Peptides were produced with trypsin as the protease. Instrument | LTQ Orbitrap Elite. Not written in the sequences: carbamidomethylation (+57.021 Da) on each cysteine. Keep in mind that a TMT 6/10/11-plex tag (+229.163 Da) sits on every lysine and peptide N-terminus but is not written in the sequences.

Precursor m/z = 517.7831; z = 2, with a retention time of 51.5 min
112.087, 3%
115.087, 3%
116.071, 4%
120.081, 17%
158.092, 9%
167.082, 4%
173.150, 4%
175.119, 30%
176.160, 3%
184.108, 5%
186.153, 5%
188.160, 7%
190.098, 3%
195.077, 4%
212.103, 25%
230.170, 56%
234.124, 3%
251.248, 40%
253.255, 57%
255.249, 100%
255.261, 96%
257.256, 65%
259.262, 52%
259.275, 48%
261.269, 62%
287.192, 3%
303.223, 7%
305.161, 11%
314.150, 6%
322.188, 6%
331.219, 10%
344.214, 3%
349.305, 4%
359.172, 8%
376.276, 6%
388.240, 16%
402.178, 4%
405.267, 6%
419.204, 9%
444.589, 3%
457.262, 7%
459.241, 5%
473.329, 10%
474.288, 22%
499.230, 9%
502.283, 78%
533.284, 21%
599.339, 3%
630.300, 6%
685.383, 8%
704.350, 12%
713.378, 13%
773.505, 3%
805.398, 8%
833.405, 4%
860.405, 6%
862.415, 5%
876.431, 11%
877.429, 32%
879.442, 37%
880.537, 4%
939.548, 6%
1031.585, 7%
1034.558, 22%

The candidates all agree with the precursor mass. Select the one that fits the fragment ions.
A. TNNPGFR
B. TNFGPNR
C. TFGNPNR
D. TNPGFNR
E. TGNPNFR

The answer is E. Matched b and y fragment ions: 5 for A, 3 for B, 3 for C, 4 for D and 9 for E.

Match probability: 0.98
Peak identities:
ion	m/z
Imm-R-NH3	112.087
Imm-F	120.081
y1-NH3	158.092
y1	175.119
tag ion	230.170
a1	303.223
y2-NH3	305.161
y2	322.188
b1	331.219
internal-PNF	359.172
b2	388.240
y3-NH3	419.204
a3	474.288
b3	502.283
y4	533.284
b4	599.339
y5-NH3	630.300
a5	685.383
y6	704.350
b5	713.378
parent	1034.558